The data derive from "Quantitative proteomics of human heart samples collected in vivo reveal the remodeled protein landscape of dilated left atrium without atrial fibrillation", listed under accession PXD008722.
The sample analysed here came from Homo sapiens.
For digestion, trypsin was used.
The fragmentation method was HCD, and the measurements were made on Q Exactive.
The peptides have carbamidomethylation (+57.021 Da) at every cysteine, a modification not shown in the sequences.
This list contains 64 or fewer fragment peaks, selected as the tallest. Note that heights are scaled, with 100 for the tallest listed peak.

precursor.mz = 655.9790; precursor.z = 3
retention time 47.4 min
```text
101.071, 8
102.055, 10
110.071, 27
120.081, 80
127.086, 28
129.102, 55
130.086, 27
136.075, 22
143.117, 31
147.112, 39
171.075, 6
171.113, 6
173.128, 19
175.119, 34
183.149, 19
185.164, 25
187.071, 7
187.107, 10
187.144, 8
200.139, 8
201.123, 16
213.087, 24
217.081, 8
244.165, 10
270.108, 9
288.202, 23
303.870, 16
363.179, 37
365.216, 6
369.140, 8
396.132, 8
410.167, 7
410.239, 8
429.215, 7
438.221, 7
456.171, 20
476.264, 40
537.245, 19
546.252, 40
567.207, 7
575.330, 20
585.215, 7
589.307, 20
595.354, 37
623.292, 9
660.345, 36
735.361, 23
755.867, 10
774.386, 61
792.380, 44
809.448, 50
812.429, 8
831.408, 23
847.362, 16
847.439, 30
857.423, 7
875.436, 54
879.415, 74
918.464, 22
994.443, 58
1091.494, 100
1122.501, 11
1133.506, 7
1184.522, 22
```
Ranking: {"N(deam)GRIFANTPDSGCVLGMR": "strong, 90%"}
Modified residues: deamidation on N1; Chemical formula: C81H132N26O27S2; Share of listed intensity explained: 55%; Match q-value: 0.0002; Taxon: Homo sapiens; Measured neutral mass: 1964.915 Da; Residues whose order the peaks leave open: N1-F5, G16-M17
Identified fragments:
```text
101.071, 8 [?]
102.055, 10 [?]
110.071, 27 [?]
120.081, 80 [immonium F]
127.086, 28 [?]
129.102, 55 [?]
130.086, 27 [?]
136.075, 22 [?]
143.117, 31 [internal-LG-CO]
147.112, 39 [?]
171.075, 6 [?]
171.113, 6 [internal-LG]
173.128, 19 [?]
175.119, 34 [y1]
183.149, 19 [?]
185.164, 25 [?]
187.071, 7 [?]
187.107, 10 [?]
187.144, 8 [?]
200.139, 8 [?]
201.123, 16 [?]
213.087, 24 [internal-PD]
217.081, 8 [?]
244.165, 10 [?]
270.108, 9 [?]
288.202, 23 [?]
303.870, 16 [?]
363.179, 37 [y3]
365.216, 6 [?]
369.140, 8 [?]
396.132, 8 [?]
410.167, 7 [?]
410.239, 8 [?]
429.215, 7 [b8-H2O++]
438.221, 7 [b8++]
456.171, 20 [?]
476.264, 40 [y4]
537.245, 19 [y10-H2O++]
546.252, 40 [y10++]
567.207, 7 [?]
575.330, 20 [y5]
585.215, 7 [?]
589.307, 20 [b5]
595.354, 37 [?]
623.292, 9 [?]
660.345, 36 [b6]
735.361, 23 [y6]
755.867, 10 [?]
774.386, 61 [b7]
792.380, 44 [y7]
809.448, 50 [?]
812.429, 8 [?]
831.408, 23 [?]
847.362, 16 [?]
847.439, 30 [a8]
857.423, 7 [b8-H2O]
875.436, 54 [b8]
879.415, 74 [y8]
918.464, 22 [?]
994.443, 58 [y9]
1091.494, 100 [y10]
1122.501, 11 [?]
1133.506, 7 [?]
1184.522, 22 [?]
```